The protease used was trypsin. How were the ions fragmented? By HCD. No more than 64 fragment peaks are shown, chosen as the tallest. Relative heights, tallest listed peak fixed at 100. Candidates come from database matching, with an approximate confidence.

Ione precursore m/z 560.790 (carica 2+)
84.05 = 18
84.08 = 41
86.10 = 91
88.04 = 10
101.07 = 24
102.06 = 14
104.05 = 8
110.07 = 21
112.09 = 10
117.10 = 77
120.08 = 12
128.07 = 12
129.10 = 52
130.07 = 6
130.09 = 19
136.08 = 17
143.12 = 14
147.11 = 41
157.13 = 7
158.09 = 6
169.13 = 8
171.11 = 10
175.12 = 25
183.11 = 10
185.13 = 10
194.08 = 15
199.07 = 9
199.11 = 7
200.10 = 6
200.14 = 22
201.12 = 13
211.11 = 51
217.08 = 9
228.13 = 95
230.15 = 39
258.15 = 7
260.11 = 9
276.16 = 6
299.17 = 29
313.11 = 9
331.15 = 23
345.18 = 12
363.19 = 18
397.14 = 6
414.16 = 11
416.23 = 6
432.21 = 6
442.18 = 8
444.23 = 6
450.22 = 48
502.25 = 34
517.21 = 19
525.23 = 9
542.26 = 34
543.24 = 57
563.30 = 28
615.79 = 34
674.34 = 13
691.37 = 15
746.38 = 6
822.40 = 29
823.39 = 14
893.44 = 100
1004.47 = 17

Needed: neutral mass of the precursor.
The neutral mass is 1119.565 Da, from (m/z − 1.00728) × 2.

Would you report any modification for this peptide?
Negative.

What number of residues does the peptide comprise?
Its length is 10 residues.

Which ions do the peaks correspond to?
147.11 y1 +K, 276.16 y2 +E, 363.19 y3 +S, 450.22 y4 +S, 563.30 y5 +I, 691.37 y6 +Q, 822.40 y7 +M, 893.44 y8 +A, 228.13 b2 +VQ, 299.17 b3 +A, 129.10 y1-H2O, 130.09 y1-NH3, 258.15 y2-H2O, 345.18 y3-H2O, 432.21 y4-H2O, 674.34 y6-NH3, 1004.47 y9-NH3, 502.25 y9-H2O^2, 211.11 b2-NH3, 200.14 a2, 183.11 IS-H2O internal, 199.07 SE-H2O internal, 200.10 QA internal, 201.12 IS internal, 217.08 SE internal, 260.11 MQ internal, 444.23 AMQI internal, 84.05 immonium E-H2O, 84.08 immonium K-NH3, 86.10 immonium L/I, 101.07 immonium Q, 102.06 immonium E, 104.05 immonium M

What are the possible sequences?
VQAMQISSEK
Assignment confidence: 0.99

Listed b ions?
b2 and b3.